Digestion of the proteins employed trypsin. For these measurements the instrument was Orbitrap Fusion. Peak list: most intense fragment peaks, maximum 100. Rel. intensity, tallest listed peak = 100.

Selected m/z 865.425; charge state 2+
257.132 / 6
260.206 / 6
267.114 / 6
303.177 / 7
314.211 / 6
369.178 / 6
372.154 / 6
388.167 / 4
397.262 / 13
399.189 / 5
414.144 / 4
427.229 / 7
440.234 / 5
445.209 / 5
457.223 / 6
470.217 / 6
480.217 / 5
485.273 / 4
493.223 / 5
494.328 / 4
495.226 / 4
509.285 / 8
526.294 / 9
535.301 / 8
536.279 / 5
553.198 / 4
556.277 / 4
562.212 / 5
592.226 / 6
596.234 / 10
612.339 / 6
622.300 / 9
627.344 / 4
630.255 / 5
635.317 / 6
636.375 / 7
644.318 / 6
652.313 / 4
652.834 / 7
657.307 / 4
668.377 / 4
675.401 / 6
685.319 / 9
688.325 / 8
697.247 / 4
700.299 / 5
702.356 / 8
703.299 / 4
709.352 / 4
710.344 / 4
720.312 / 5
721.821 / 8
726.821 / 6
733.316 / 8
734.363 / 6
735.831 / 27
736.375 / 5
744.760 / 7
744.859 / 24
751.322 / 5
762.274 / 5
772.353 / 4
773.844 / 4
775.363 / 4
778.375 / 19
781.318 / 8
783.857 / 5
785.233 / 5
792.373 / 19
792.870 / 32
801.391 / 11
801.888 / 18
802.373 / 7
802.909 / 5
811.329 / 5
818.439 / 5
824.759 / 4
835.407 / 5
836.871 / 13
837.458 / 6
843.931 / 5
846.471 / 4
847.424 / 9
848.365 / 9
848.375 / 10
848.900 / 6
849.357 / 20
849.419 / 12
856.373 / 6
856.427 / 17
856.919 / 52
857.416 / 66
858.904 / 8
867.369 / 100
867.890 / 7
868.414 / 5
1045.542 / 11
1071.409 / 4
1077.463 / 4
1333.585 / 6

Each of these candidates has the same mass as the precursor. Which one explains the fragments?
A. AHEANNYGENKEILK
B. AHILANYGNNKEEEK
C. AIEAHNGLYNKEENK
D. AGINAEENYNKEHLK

The answer is D.

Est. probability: 99%
Annotated peaks: 397.262: y3; 427.229: b5; 526.294: y4; 556.277: b6; 636.375: y5-H2O; 652.313: y10^2+; 685.319: b7; 726.821: b13-H2O^2+; 735.831: b13^2+; 744.859: y12^2+; 783.857: b14-NH3^2+; 792.373: b14^2+; 792.870: b14^2+ isotope; 801.391: y13^2+; 801.888: y13^2+ isotope; 856.427: p-H2O^2+; 856.919: p-NH3^2+; 857.416: p-NH3^2+ isotope; 1045.542: y8; 1333.585: b12